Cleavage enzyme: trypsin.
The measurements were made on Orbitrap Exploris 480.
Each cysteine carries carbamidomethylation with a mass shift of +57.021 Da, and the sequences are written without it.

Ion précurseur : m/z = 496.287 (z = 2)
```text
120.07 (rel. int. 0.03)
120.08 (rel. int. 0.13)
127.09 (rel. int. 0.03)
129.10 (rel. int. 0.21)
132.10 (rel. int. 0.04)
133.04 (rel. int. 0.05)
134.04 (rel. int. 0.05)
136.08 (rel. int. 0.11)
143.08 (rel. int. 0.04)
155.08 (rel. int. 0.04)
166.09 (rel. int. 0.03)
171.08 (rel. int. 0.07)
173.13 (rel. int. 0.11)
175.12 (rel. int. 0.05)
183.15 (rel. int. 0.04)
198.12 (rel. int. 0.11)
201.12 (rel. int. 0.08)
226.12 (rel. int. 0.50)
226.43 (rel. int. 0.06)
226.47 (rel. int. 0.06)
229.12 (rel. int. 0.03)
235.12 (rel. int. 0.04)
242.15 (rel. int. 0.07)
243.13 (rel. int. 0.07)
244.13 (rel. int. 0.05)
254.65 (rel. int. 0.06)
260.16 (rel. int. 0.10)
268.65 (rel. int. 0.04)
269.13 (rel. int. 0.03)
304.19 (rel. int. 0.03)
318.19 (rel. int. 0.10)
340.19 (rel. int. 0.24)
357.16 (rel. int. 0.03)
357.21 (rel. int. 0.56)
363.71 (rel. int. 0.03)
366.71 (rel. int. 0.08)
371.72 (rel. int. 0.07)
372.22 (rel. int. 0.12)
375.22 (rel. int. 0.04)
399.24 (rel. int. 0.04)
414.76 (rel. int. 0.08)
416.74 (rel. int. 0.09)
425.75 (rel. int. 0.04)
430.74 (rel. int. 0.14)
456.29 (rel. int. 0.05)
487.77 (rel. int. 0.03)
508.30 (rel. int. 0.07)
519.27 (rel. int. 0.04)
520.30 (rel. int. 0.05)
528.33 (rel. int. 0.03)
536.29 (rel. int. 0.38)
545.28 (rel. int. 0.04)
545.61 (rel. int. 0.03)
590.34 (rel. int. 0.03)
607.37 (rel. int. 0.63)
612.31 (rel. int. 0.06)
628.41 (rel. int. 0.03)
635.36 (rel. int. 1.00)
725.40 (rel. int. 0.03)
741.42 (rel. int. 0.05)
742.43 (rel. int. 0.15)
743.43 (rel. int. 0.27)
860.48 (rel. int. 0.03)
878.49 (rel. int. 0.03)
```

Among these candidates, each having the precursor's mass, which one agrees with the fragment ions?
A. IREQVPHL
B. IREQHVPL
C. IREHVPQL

Answer: C

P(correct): 0.99
Assigned peaks: y1 at 132.10, int(PQ-CO) at 198.12, int(PQ) at 226.12, y2-H2O at 242.15, y2-NH3 at 243.13, y2 at 260.16, b4 2+ at 268.65, b5 2+ at 318.19, y3-NH3 at 340.19, y3 at 357.21, b6 2+ at 366.71, b3 at 399.24, b7 2+ at 430.74, precursor-NH3 2+ at 487.77, a4 at 508.30, b4-NH3 at 519.27, b4 at 536.29, a5 at 607.37, b5 at 635.36, b7 at 860.48, y7 at 878.49